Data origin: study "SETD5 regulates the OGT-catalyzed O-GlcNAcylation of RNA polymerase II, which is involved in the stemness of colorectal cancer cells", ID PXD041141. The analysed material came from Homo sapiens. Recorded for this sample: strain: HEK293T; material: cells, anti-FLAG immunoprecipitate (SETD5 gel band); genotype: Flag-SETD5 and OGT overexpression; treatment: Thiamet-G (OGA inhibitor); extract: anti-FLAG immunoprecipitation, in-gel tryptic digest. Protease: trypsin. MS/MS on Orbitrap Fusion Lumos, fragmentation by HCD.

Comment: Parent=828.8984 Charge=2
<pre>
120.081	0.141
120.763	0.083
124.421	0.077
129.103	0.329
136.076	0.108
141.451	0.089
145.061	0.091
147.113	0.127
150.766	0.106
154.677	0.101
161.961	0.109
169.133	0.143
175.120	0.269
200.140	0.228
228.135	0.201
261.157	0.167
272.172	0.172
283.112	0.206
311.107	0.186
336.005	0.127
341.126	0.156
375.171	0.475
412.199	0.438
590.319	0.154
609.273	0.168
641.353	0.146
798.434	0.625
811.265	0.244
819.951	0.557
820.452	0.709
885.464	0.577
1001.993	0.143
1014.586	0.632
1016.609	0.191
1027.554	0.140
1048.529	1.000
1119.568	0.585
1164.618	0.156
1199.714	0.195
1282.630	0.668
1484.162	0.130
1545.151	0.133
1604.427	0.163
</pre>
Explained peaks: y1 +R (175.120), y2 +P (272.172), y7 (798.434), y8 +S (885.464), y9 +Y (1048.529), y10 +A (1119.568), y11 +Y (1282.630), b2 +NL (228.135), b3 +M(+15.99) (375.171), b5 +YA (609.273), a2 (200.140), int. M(+15.99)Y-28 (283.112), int. M(+15.99)Y (311.107), Y immonium (136.076)
Call: NLM(+15.99)YAYSPLNAMPR
Confidence in the match: 99%
Modified residues: oxidation on M3; Formula: C73H113N19O21S2; Calculated monoisotopic mass: 1655.7800 Da; Precursor error: +1.4 ppm; Explained intensity: 48%; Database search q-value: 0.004; Peptide ends: one end was not made by the enzyme